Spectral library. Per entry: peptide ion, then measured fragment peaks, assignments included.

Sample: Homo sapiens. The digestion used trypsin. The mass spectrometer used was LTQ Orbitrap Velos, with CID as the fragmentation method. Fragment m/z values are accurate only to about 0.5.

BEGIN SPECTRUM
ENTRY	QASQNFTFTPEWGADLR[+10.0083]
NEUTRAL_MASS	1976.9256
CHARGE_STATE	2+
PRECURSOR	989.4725
m/z	intensidad	asignación
298.26	6	y_2
456.39	6
512.20	5	b_5-NH3
541.22	10	y_5
564.38	5
565.24	6
642.33	4
659.20	21	b_6-NH3
660.24	7	b_6-NH3 iso1
725.34	5	y_12++
727.35	16	y_6
728.33	5	y_6 iso1
742.10	6
747.96	7
760.37	5
832.16	5
833.43	6
850.48	6
880.51	5
889.28	9
890.30	7
906.34	5	b_8-H2O
907.28	6	b_8-NH3
925.36	5	y_16++
942.82	5
952.23	8
953.36	100	y_8
954.36	58	y_8 iso1
955.35	14
958.38	9
1007.06	6
1008.24	8	b_9-NH3
1009.42	5	b_9-NH3 iso1
1025.27	5	b_9
1054.36	61	y_9
1055.37	38	y_9 iso1
1056.36	8
1072.35	4
1127.43	13
1128.46	28
1129.47	27
1130.55	6
1170.49	5
1185.17	4
1201.41	24	y_10
1202.40	11	y_10 iso1
1203.60	5
1298.53	9
1302.53	23	y_11
1303.44	23	y_11 iso1
1304.48	8
1372.55	13
1373.63	14
1374.65	7
1449.58	8	y_12
1450.60	6	y_12 iso1
1487.68	5
1494.54	11	b_13
1495.59	12	b_13 iso1
1496.61	6
1563.68	5	y_13
1662.47	6	b_15-H2O
1663.59	6	b_15-NH3
1779.68	6
END SPECTRUM
Confidence: high, 99%